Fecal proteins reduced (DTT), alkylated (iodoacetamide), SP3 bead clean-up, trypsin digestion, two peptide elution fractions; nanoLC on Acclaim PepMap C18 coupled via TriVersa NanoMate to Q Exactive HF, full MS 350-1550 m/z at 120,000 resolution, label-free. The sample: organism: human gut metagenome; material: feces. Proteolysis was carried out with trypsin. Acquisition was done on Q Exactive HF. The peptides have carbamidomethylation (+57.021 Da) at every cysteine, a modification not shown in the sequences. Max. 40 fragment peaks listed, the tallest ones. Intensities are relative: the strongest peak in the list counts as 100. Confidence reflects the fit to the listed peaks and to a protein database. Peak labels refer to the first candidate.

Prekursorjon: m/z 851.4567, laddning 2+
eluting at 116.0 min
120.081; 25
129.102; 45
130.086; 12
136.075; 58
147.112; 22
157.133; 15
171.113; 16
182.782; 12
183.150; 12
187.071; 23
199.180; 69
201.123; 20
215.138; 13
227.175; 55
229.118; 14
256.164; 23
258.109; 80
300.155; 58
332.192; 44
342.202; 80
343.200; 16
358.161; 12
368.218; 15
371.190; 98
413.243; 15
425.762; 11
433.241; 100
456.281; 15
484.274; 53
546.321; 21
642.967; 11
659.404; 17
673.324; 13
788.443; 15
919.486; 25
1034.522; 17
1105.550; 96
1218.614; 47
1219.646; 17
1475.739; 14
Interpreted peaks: 129.102 (y1-H2O), 130.086 (y1-NH3), 147.112 (y1), 187.071 (internal-DA), 199.180 (a2), 201.123 (internal-LD-CO), 215.138 (internal-IT), 227.175 (b2), 229.118 (internal-LD), 256.164 (internal-AAI), 258.109 (internal-DAA), 300.155 (internal-LDA), 332.192 (y3), 342.202 (b3), 371.190 (internal-LDAA), 413.243 (b4), 433.241 (y4), 456.281 (a5), 484.274 (b5), 546.321 (y5), 659.404 (y6), 788.443 (y7), 919.486 (y8), 1034.522 (y9), 1105.550 (y10), 1475.739 (y14)
Peptide: LLDAAIADMELITGQK
Posterior probability: 0.99
Modified residues: none
Theoretical neutral mass: 1700.9019 Da
Mass error: -1.8 ppm
Bonds covered: 13 of 15
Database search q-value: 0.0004
Precursor neutral mass: 1700.899 Da